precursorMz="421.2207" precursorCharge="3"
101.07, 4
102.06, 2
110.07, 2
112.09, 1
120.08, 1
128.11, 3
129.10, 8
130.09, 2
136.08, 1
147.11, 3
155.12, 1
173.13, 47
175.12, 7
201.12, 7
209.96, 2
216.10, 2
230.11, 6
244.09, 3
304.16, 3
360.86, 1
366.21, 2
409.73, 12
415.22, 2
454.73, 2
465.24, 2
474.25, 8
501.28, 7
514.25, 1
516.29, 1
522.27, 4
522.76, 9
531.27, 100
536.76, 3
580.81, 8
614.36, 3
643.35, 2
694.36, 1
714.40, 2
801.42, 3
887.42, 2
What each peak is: 102.06 = immonium E; 112.09 = immonium R-NH3; 173.13 = a2; 175.12 = y1; 201.12 = b2; 216.10 = int. NE-CO; 244.09 = int. NE; 304.16 = y2; 366.21 = y6++; 409.73 = y7++; 415.22 = prec-H2O+++; 465.24 = y8-H2O++; 474.25 = y8++; 522.27 = y9-H2O++; 522.76 = y9-NH3++; 531.27 = y9++; 580.81 = y10++; 643.35 = y5-NH3; 714.40 = y6-NH3; 801.42 = y7-NH3
Suggested sequence: TVNESASLRER, 0.99
Monoisotopic mass: 1260.6422 Da | Intensity explained: 80% | Bonds covered: 7 of 10 | Taxon: Homo sapiens | Measured neutral mass: 1260.640 Da | Order not fixed by the main ion series: A6-R9

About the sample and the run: The biological material was derived from Homo sapiens. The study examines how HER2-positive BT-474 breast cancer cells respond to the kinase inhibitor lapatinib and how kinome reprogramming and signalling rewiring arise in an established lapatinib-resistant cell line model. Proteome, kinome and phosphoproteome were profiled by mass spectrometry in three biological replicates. Sample conditions: material: cultured breast cancer cells; fraction: 01. Proteins were proteolysed with trypsin. Fragmentation: HCD.